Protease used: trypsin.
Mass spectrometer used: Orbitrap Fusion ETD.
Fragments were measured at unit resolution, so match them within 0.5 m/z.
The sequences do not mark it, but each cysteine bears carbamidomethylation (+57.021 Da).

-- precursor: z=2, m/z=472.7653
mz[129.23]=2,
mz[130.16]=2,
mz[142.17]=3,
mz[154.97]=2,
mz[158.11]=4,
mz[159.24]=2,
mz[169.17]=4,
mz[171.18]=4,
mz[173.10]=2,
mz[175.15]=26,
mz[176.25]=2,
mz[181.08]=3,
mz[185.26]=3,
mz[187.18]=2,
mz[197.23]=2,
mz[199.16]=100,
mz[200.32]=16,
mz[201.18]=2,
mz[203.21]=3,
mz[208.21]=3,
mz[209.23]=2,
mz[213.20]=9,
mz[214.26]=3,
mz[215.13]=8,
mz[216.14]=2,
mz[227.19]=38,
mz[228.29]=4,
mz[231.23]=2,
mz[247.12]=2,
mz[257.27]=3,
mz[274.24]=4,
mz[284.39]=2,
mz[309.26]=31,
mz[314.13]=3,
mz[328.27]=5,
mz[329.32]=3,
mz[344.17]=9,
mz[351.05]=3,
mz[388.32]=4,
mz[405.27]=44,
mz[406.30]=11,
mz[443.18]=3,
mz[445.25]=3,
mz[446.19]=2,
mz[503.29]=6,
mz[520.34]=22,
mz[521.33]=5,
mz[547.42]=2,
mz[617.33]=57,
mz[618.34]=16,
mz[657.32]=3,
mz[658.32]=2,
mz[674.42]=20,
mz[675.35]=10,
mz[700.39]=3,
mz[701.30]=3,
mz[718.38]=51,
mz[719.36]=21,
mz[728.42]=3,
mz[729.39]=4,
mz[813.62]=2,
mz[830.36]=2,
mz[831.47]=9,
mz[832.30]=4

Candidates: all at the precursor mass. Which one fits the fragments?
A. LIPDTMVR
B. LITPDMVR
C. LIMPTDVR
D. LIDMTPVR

The answer is LITPDMVR, option B.

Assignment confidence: 99%
Annotation: {"158.11": "y1-17", "175.15": "y1", "199.16": "a2", "227.19": "b2", "257.27": "y2-17", "274.24": "y2", "309.26": "y5^2", "328.27": "b3", "388.32": "y3-17", "405.27": "y3", "406.30": "y3 iso1", "503.29": "y4-17", "520.34": "y4", "521.33": "y4 iso1", "617.33": "y5", "618.34": "y5 iso1", "700.39": "y6-18", "718.38": "y6", "719.36": "y6 iso1", "831.47": "y7", "832.30": "y7 iso1"}